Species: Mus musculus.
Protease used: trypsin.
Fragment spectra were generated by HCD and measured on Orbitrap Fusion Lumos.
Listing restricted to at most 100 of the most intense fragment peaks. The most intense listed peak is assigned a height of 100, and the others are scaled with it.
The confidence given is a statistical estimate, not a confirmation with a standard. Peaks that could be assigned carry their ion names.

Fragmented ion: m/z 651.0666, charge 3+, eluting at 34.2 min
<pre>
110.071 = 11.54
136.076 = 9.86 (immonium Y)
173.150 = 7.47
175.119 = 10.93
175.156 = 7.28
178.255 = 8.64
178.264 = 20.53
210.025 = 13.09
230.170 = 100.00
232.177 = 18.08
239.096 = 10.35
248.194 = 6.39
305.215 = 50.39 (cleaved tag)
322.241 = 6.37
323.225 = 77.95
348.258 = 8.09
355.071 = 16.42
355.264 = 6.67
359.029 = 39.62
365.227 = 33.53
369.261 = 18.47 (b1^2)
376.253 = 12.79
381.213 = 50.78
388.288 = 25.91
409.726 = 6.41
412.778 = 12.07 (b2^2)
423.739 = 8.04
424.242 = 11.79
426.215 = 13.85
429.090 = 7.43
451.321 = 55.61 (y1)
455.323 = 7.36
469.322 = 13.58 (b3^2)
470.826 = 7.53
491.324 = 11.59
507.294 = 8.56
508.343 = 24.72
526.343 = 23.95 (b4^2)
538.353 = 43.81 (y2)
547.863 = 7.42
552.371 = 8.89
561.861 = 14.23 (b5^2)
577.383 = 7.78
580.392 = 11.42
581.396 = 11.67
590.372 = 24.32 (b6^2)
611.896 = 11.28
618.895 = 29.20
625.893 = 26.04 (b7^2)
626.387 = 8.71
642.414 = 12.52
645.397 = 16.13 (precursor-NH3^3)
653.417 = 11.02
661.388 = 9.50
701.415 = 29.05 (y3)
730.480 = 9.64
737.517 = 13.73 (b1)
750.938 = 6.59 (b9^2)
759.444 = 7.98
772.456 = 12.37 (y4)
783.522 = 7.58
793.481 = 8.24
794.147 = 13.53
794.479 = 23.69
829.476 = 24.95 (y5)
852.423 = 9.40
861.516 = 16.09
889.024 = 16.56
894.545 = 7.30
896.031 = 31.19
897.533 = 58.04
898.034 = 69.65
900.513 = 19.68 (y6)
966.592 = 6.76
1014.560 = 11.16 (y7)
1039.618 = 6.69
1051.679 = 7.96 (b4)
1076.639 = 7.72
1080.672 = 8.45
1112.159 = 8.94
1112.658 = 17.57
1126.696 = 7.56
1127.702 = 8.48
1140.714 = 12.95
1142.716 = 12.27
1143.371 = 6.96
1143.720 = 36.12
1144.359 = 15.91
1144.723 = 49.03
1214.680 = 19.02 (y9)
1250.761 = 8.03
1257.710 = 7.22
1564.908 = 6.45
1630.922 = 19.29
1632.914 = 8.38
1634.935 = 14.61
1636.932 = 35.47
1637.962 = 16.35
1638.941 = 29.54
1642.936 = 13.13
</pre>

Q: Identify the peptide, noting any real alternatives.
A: [TMTpro]-K[TMTpro]SLNAGAYSK[TMTpro] (prob. 99%)